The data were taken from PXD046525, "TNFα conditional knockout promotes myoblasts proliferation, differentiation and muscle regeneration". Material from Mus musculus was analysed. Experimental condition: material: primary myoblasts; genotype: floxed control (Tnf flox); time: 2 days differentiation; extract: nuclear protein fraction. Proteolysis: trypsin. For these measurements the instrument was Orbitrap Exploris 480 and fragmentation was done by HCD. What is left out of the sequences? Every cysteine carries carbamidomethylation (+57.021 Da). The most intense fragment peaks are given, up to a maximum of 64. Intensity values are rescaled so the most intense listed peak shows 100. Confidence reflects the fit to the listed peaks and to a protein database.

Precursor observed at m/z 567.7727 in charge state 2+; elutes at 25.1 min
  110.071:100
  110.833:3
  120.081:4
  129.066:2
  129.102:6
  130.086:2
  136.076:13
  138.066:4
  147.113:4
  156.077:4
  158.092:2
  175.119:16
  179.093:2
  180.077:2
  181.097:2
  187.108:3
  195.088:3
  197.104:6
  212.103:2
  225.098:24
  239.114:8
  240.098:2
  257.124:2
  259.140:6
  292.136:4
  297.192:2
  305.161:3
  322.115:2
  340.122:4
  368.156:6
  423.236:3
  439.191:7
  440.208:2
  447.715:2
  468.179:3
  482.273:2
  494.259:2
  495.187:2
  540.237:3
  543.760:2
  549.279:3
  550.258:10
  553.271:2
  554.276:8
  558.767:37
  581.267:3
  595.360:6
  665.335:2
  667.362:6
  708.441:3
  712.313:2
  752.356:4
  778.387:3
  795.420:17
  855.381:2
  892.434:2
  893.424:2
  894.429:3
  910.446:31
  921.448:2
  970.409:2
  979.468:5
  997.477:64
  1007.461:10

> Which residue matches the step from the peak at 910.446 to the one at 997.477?
For a gap of 87.031, the match is serine (S), with residue mass 87.032.

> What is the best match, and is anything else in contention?
HSDQIMTFR (0.99)

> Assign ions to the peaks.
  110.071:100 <imm(H)>
  110.833:3 <unknown>
  120.081:4 <imm(F)>
  129.066:2 <unknown>
  129.102:6 <unknown>
  130.086:2 <unknown>
  136.076:13 <unknown>
  138.066:4 <unknown>
  147.113:4 <unknown>
  156.077:4 <unknown>
  158.092:2 <y1-17>
  175.119:16 <y1>
  179.093:2 <unknown>
  180.077:2 <unknown>
  181.097:2 <unknown>
  187.108:3 <unknown>
  195.088:3 <unknown>
  197.104:6 <a2>
  212.103:2 <unknown>
  225.098:24 <b2>
  239.114:8 <unknown>
  240.098:2 <unknown>
  257.124:2 <unknown>
  259.140:6 <unknown>
  292.136:4 <unknown>
  297.192:2 <unknown>
  305.161:3 <y2-17>
  322.115:2 <b3-18>
  340.122:4 <b3>
  368.156:6 <unknown>
  423.236:3 <y3>
  439.191:7 <unknown>
  440.208:2 <unknown>
  447.715:2 <unknown>
  468.179:3 <b4>
  482.273:2 <unknown>
  494.259:2 <unknown>
  495.187:2 <unknown>
  540.237:3 <unknown>
  543.760:2 <unknown>
  549.279:3 <unknown>
  550.258:10 <unknown>
  553.271:2 <a5>
  554.276:8 <y4>
  558.767:37 <precursor-18^2+>
  581.267:3 <b5>
  595.360:6 <unknown>
  665.335:2 <unknown>
  667.362:6 <y5>
  708.441:3 <unknown>
  712.313:2 <b6>
  752.356:4 <unknown>
  778.387:3 <y6-17>
  795.420:17 <y6>
  855.381:2 <unknown>
  892.434:2 <y7-18>
  893.424:2 <y7-17>
  894.429:3 <unknown>
  910.446:31 <y7>
  921.448:2 <unknown>
  970.409:2 <unknown>
  979.468:5 <y8-18>
  997.477:64 <y8>
  1007.461:10 <unknown>
Probably mixed in: VRPEIINESGNPSYK, charge 3, m/z 568.30; its peaks: y1 147.113, b4 482.273, y4 494.259, b5 595.360, b6 708.441, y7 752.356